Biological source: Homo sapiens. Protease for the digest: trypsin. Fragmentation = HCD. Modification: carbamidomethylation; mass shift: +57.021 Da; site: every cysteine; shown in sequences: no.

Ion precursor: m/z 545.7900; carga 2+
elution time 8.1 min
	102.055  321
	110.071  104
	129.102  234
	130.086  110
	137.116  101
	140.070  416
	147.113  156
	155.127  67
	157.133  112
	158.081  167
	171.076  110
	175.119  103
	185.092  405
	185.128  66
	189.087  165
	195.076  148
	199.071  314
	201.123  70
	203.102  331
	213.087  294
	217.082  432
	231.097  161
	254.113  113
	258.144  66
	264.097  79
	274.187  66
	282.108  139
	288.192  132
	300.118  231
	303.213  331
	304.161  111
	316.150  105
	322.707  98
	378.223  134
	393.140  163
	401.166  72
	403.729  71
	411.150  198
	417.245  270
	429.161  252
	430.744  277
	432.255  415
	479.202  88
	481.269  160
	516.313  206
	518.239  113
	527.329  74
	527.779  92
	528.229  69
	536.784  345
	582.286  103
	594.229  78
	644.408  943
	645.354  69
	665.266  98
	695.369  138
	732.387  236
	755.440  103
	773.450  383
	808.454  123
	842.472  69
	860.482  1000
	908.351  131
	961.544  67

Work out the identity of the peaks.
147.113 → y1+
303.213 → y2+
432.255 → y3+
644.408 → y5+
322.707 → y5++
773.450 → y6+
860.482 → y7+
430.744 → y7++
481.269 → y8++
231.097 → b2+
129.102 → y1-H2O+
130.086 → y1-NH3+
527.329 → y4-H2O+
755.440 → y6-H2O+
378.223 → y6-H2O++
842.472 → y7-H2O+
213.087 → b2-H2O+
300.118 → b3-H2O+
429.161 → b4-H2O+
528.229 → b5-H2O+
102.055 → a1+
203.102 → a2+
536.784 → prec-H2O++
171.076 → int TS-H2O
189.087 → int TS
199.071 → int SE-H2O
217.082 → int SE
316.150 → int SEV

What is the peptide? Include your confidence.
* ETSEVLERK - firm

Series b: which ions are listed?
b2.

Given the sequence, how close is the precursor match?
Calculated m/z 545.7906 implies an error of -1.1 ppm.